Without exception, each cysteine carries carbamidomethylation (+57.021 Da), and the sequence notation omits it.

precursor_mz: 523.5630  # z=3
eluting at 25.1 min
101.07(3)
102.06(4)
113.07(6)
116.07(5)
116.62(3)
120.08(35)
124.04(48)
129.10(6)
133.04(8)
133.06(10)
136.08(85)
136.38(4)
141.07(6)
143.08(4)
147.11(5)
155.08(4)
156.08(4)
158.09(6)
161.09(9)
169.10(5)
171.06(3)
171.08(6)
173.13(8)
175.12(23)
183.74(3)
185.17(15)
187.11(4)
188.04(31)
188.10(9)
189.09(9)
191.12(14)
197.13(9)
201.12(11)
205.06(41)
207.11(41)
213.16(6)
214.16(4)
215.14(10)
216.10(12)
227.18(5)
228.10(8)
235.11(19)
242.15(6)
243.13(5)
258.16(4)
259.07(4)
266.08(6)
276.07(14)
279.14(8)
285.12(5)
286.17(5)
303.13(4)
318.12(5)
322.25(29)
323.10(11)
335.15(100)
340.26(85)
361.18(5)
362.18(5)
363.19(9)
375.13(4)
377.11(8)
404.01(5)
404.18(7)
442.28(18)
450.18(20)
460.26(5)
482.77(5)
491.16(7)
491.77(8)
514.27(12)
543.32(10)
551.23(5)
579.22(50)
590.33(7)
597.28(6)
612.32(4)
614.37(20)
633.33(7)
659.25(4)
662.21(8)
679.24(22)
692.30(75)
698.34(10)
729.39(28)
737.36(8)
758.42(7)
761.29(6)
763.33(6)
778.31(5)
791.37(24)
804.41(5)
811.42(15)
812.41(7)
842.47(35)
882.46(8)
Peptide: TSNTCDVVLEDCR - 0.99
PTMs: only the fixed ones
Theoretical neutral mass: 1567.6607 Da
Explained intensity: 30%
Neutral mass: 1567.667 Da
What each peak is: 102.06 (imm(E)), 133.04 (imm(C(cam))), 158.09 (y1-NH3), 161.09 (a2), 171.08 (b2-H2O), 175.12 (y1), 189.09 (b2), 285.12 (b3-H2O), 303.13 (b3), 318.12 (y2-NH3), 335.15 (y2), 375.13 (int CDV), 377.11 (int TCD), 404.18 (b4), 450.18 (y3), 491.16 (int NTCD), 579.22 (y4), 662.21 (b6-NH3), 679.24 (b6), 692.30 (y5), 778.31 (b7), 791.37 (y6)

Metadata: Proteolytic enzyme: trypsin. Spectra from Q Exactive HF, fragmentation method HCD.